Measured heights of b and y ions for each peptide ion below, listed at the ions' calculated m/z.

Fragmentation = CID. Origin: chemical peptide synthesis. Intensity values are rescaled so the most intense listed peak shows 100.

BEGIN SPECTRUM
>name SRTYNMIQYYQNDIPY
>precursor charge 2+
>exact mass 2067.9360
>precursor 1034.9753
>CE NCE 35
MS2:
mz 345.188 abund 1 b3
mz 392.218 abund 2 y3
mz 507.245 abund 1 y4
mz 508.251 abund 1 b4
mz 579.274 abund 1 b9²⁺
mz 621.288 abund 1 y5
mz 622.294 abund 3 b5
mz 660.806 abund 1 b10²⁺
mz 724.835 abund 1 b11²⁺
mz 749.346 abund 5 y6
mz 753.335 abund 5 b6
mz 839.370 abund 34 b13²⁺
mz 866.419 abund 26 b7
mz 895.912 abund 56 b14²⁺
mz 912.410 abund 8 y7
mz 944.438 abund 7 b15²⁺
mz 991.459 abund 3 y15²⁺
mz 994.477 abund 22 b8
mz 1075.473 abund 4 y8
mz 1157.541 abund 22 b9
mz 1203.532 abund 9 y9
mz 1316.616 abund 1 y10
mz 1320.604 abund 14 b10
mz 1447.656 abund 1 y11
mz 1448.663 abund 7 b11
mz 1561.699 abund 1 y12
mz 1562.706 abund 3 b12
mz 1677.733 abund 5 b13
mz 1790.817 abund 100 b14
mz 1825.810 abund 1 y14
mz 1981.911 abund 1 y15
END SPECTRUM

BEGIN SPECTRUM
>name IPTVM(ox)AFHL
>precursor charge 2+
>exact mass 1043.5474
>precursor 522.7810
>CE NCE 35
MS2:
mz 211.144 abund 4 b2
mz 244.137 abund 1 y4²⁺
mz 269.161 abund 3 y2
mz 312.192 abund 1 b3
mz 317.655 abund 1 y5²⁺
mz 367.189 abund 1 y6²⁺
mz 411.260 abund 2 b4
mz 416.229 abund 2 y3
mz 417.713 abund 5 y7²⁺
mz 457.234 abund 36 b8²⁺
mz 466.239 abund 100 y8²⁺
mz 487.266 abund 3 y4
mz 558.296 abund 1 b5
mz 629.333 abund 1 b6
mz 634.302 abund 8 y5
mz 733.370 abund 4 y6
mz 776.401 abund 2 b7
mz 834.418 abund 13 y7
mz 913.460 abund 3 b8
mz 931.471 abund 5 y8
END SPECTRUM

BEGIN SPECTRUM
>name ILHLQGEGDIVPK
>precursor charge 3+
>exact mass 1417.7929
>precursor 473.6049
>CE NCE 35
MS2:
mz 147.113 abund 2 y1
mz 182.621 abund 1 b3²⁺
mz 227.175 abund 4 b2
mz 228.663 abund 4 y4²⁺
mz 239.163 abund 1 b4²⁺
mz 244.166 abund 39 y2
mz 286.176 abund 4 y5²⁺
mz 303.192 abund 13 b5²⁺
mz 314.687 abund 8 y6²⁺
mz 331.703 abund 3 b6²⁺
mz 343.234 abund 27 y3
mz 364.234 abund 14 b3
mz 379.208 abund 4 y7²⁺
mz 396.224 abund 40 b7²⁺
mz 407.719 abund 9 y8²⁺
mz 424.735 abund 6 b8²⁺
mz 456.318 abund 30 y4
mz 477.318 abund 2 b4
mz 482.248 abund 10 b9²⁺
mz 528.290 abund 5 y10²⁺
mz 538.790 abund 15 b10²⁺
mz 571.345 abund 19 y5
mz 588.325 abund 19 b11²⁺
mz 596.820 abund 20 y11²⁺
mz 605.377 abund 24 b5
mz 628.366 abund 100 y6
mz 636.851 abund 1 b12²⁺
mz 653.362 abund 38 y12²⁺
mz 662.398 abund 13 b6
mz 757.409 abund 7 y7
mz 791.441 abund 13 b7
mz 814.430 abund 22 y8
mz 848.462 abund 3 b8
mz 942.489 abund 1 y9
mz 963.489 abund 11 b9
mz 1055.573 abund 1 y10
mz 1076.573 abund 7 b10
mz 1175.642 abund 1 b11
END SPECTRUM

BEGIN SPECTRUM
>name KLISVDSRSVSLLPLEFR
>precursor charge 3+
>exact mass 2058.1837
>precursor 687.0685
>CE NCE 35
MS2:
mz 226.119 abund 1 y3²⁺
mz 242.186 abund 2 b2
mz 271.189 abund 1 b5²⁺
mz 322.187 abund 11 y2
mz 331.187 abund 3 y5²⁺
mz 355.270 abund 3 b3
mz 387.729 abund 1 y6²⁺
mz 442.302 abund 2 b4
mz 444.271 abund 1 y7²⁺
mz 450.269 abund 1 b8²⁺
mz 451.230 abund 1 y3
mz 493.785 abund 1 b9²⁺
mz 537.321 abund 1 y9²⁺
mz 541.371 abund 3 b5
mz 543.319 abund 7 b10²⁺
mz 564.314 abund 3 y4
mz 580.837 abund 1 y10²⁺
mz 586.835 abund 5 b11²⁺
mz 643.377 abund 13 b12²⁺
mz 656.398 abund 19 b6
mz 661.367 abund 40 y5
mz 699.919 abund 11 b13²⁺
mz 702.404 abund 77 y12²⁺
mz 743.430 abund 2 b7
mz 748.446 abund 2 b14²⁺
mz 759.917 abund 6 y13²⁺
mz 774.451 abund 6 y6
mz 804.988 abund 1 b15²⁺
mz 809.452 abund 10 y14²⁺
mz 852.968 abund 51 y15²⁺
mz 869.509 abund 14 b16²⁺
mz 887.535 abund 3 y7
mz 899.531 abund 1 b8
mz 909.510 abund 100 y16²⁺
mz 943.043 abund 1 b17²⁺
mz 966.052 abund 78 y17²⁺
mz 974.567 abund 6 y8
mz 986.563 abund 1 b9
mz 1073.635 abund 1 y9
mz 1085.631 abund 1 b10
mz 1160.667 abund 1 y10
mz 1172.663 abund 1 b11
mz 1285.747 abund 1 b12
mz 1316.769 abund 1 y11
mz 1398.832 abund 2 b13
mz 1403.801 abund 1 y12
mz 1617.896 abund 1 y14
END SPECTRUM

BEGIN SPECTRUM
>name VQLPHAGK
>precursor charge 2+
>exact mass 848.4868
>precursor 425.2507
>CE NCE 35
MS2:
mz 147.113 abund 2 y1
mz 204.134 abund 3 y2
mz 206.619 abund 1 y4²⁺
mz 228.134 abund 63 b2
mz 255.145 abund 1 y5²⁺
mz 275.171 abund 7 y3
mz 288.169 abund 1 b5²⁺
mz 311.687 abund 2 y6²⁺
mz 323.687 abund 3 b6²⁺
mz 341.218 abund 29 b3
mz 352.198 abund 1 b7²⁺
mz 375.716 abund 25 y7²⁺
mz 412.230 abund 8 y4
mz 438.271 abund 1 b4
mz 509.283 abund 74 y5
mz 575.330 abund 5 b5
mz 622.367 abund 100 y6
mz 646.367 abund 5 b6
mz 703.389 abund 3 b7
mz 750.426 abund 4 y7
END SPECTRUM

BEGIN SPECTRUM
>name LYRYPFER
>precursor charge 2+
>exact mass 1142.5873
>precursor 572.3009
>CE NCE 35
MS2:
mz 175.119 abund 26 y1
mz 274.645 abund 1 y4²⁺
mz 277.155 abund 9 b2
mz 298.663 abund 1 b4²⁺
mz 304.162 abund 4 y2
mz 347.190 abund 2 b5²⁺
mz 356.177 abund 1 y5²⁺
mz 420.724 abund 2 b6²⁺
mz 433.256 abund 40 b3
mz 434.227 abund 19 y6²⁺
mz 451.230 abund 4 y3
mz 485.245 abund 3 b7²⁺
mz 515.759 abund 11 y7²⁺
mz 548.283 abund 64 y4
mz 596.319 abund 17 b4
mz 693.372 abund 9 b5
mz 711.346 abund 85 y5
mz 840.440 abund 26 b6
mz 867.447 abund 1 y6
mz 969.483 abund 100 b7
mz 1030.510 abund 1 y7
END SPECTRUM

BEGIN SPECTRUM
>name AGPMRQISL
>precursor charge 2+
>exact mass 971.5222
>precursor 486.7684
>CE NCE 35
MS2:
mz 219.134 abund 38 y2
mz 226.119 abund 3 b3
mz 257.134 abund 2 b5²⁺
mz 321.163 abund 1 b6²⁺
mz 332.218 abund 4 y3
mz 357.159 abund 10 b4
mz 374.213 abund 16 y6²⁺
mz 377.705 abund 7 b7²⁺
mz 421.221 abund 82 b8²⁺
mz 422.739 abund 100 y7²⁺
mz 451.250 abund 28 y8²⁺
mz 460.277 abund 4 y4
mz 513.260 abund 6 b5
mz 616.378 abund 6 y5
mz 641.319 abund 8 b6
mz 747.418 abund 2 y6
mz 754.403 abund 66 b7
mz 841.435 abund 15 b8
mz 844.471 abund 3 y7
mz 901.492 abund 2 y8
END SPECTRUM